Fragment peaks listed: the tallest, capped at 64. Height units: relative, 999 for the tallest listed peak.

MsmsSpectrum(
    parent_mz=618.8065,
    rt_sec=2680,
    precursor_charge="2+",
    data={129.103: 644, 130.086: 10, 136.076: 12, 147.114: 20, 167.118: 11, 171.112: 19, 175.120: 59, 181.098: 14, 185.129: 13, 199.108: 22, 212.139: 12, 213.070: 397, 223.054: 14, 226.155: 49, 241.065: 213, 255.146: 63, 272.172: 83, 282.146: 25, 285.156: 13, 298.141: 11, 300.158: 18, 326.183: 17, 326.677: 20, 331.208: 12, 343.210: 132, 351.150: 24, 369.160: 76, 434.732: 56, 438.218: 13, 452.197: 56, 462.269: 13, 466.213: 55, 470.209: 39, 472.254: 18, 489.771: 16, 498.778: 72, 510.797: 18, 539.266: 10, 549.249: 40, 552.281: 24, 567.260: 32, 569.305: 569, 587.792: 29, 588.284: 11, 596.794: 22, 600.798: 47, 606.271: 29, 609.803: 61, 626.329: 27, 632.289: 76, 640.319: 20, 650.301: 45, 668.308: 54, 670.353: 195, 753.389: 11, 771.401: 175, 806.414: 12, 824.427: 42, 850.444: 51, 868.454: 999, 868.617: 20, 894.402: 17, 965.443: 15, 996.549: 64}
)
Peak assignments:
175.120 y_1 +R
272.172 y_2 +P
343.210 y_3 +A
472.254 y_4 +E
569.305 y_5 +P
285.156 y_5++
670.353 y_6 +T
771.401 y_7 +T
868.454 y_8 +P
434.732 y_8++
996.549 y_9 +K
498.778 y_9++
241.065 b_2 +C[Pyro-carbamidomethyl]P
369.160 b_3 +K
466.213 b_4 +P
567.260 b_5 +T
668.308 b_6 +T
894.402 b_8 +PE
965.443 b_9 +A
255.146 y_2-NH3
326.183 y_3-NH3
552.281 y_5-NH3
326.677 y_6-H2O++
753.389 y_7-H2O
850.444 y_8-H2O
489.771 y_9-H2O++
223.054 b_2-H2O
351.150 b_3-H2O
549.249 b_5-H2O
650.301 b_6-H2O
213.070 a_2
438.218 a_4
539.266 a_5
609.803 prec-H2O++
171.112 int(PT-CO)
181.098 int(PT-H2O)
199.108 int(PT)
226.155 int(PK)
282.146 int(PTT-H2O)
298.141 int(PEA)
300.158 int(PTT)
Leading candidate: C[Pyro-carbamidomethyl]PKPTTPEAPR (likely)

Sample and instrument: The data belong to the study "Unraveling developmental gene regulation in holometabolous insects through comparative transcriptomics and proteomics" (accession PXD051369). Sample species: Bombyx mori. The sample: material: whole animal; time: pupa, day 3 post-pupation; stage: pupa. The peptides come from proteins digested with trypsin. Fragmentation by HCD; spectra measured on Orbitrap Exploris 480.